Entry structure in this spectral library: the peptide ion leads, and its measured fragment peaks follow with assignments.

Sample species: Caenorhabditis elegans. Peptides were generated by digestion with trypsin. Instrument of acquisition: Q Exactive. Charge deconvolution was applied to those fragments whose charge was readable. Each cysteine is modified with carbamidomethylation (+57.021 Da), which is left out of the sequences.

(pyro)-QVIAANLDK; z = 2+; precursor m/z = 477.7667
147.112;24 y1
152.056;14
158.930;14
172.823;13
175.119;14
220.731;14
248.437;14
257.122;22 AAN internal
262.140;41 y2
324.190;26 b3
447.212;15
489.264;20 y4
560.303;47 y5
631.339;100 y6
992.958;16
Probability: 0.99